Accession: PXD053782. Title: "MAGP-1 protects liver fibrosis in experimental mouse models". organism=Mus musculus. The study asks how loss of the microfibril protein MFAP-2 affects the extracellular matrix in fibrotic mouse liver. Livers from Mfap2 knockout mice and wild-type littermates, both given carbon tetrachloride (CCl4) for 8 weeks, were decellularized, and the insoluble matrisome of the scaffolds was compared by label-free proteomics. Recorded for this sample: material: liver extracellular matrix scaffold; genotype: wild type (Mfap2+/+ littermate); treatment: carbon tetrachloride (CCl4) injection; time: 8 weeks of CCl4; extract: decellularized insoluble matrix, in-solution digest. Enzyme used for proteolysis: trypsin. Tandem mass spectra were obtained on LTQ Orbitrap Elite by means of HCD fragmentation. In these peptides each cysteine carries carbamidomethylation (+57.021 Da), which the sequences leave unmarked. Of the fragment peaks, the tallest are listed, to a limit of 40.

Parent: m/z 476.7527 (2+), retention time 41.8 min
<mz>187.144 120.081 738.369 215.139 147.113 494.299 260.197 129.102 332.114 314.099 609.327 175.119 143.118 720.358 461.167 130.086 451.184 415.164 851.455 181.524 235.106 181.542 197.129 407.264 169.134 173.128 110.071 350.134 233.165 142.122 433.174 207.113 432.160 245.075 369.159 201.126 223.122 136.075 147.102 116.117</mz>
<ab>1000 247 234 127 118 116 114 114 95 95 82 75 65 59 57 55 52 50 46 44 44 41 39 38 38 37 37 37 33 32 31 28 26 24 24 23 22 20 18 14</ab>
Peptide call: TLEDSFLK, 0.99
Intensity explained: 73%
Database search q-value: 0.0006
Protein: Zinc fingers and homeoboxes protein 2 (Zhx2, Q8C0C0)
Location: 543-550
Precursor neutral mass: 951.491 Da
Fragment ions: 120.08 immonium F; 129.10 y1-H2O; 130.09 y1-NH3; 147.11 y1; 187.14 a2; 197.13 b2-H2O; 207.11 SF-CO internal; 215.14 b2; 235.11 SF internal; 245.08 ED internal; 260.20 y2; 350.13 DSF internal; 407.26 y3; 494.30 y4; 609.33 y5; 720.36 y6-H2O; 738.37 y6; 851.46 y7